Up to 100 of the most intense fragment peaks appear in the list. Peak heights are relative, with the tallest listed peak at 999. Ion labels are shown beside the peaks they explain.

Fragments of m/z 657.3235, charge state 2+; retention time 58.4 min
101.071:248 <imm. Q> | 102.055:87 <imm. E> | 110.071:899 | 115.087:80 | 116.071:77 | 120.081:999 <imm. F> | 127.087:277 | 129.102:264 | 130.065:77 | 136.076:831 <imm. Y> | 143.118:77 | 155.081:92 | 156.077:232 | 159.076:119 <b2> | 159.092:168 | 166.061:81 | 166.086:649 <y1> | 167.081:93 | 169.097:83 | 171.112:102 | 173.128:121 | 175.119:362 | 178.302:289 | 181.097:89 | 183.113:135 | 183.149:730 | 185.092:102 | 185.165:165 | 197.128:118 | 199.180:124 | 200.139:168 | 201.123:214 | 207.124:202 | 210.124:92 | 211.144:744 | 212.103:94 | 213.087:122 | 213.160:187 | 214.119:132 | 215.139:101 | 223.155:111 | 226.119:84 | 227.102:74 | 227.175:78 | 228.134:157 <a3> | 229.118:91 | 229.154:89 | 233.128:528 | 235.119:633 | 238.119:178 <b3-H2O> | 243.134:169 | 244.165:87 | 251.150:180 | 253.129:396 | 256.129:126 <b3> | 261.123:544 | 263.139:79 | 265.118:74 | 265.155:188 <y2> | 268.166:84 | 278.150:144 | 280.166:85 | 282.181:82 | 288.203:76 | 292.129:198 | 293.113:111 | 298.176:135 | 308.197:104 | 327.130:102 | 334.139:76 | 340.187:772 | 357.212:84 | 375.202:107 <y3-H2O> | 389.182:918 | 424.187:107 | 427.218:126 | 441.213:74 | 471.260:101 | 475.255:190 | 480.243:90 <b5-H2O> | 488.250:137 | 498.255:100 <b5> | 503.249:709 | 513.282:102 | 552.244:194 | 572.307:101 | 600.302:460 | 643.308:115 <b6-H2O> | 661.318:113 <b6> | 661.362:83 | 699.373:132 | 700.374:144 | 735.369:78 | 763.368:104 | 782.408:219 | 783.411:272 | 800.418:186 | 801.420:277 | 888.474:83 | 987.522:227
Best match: ASPLEYPYQVF
Estimated probability: 0.85
Also possible: -
PTMs: none
Error: -1.1 ppm
Intensity explained: 19%
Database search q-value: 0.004
Precursor neutral mass: 1312.632 Da
Peptide ends: one end was not made by the enzyme

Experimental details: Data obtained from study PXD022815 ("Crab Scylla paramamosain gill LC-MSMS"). Sample from Scylla paramamosain. Proteins were subjected to digestion with trypsin. The fragmentation method was HCD, and the measurements were made on Orbitrap Fusion Lumos.